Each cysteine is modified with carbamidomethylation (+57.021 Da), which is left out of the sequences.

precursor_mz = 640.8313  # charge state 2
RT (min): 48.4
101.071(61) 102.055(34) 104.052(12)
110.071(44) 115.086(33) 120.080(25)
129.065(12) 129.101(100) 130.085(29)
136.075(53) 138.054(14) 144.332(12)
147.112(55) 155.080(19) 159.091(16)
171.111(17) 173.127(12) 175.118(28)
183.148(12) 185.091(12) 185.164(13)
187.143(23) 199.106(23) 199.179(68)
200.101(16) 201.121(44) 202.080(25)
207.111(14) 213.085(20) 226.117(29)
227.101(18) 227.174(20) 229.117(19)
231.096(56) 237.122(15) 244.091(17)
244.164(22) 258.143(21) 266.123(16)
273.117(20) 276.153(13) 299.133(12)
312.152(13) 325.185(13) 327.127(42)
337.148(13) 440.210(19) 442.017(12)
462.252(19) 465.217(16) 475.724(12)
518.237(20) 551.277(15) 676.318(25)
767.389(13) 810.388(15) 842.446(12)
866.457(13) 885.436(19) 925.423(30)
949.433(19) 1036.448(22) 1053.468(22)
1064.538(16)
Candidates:
- LLQDANYSVEK with an M+1 precursor: 90%
Formula: C56H90N14O20
Peaks accounted for: y1 +K (147.112), y2 +E (276.153), y4 +SV (462.252), y7 +ANY (810.388), y8 +D (925.423), y9 +Q (1053.468), b2 +LL (227.174), y1-H2O (129.101), y1-NH3 (130.085), y2-H2O (258.143), y9-NH3 (1036.448), y9-H2O(2+) (518.237), a2 (199.179), imm. Q (101.071), imm. E (102.055), imm. Y (136.075)

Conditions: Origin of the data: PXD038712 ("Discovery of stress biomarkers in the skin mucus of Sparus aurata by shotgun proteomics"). Sample origin: Sparus aurata. Protease for the digest: trypsin. Measured on Q Exactive.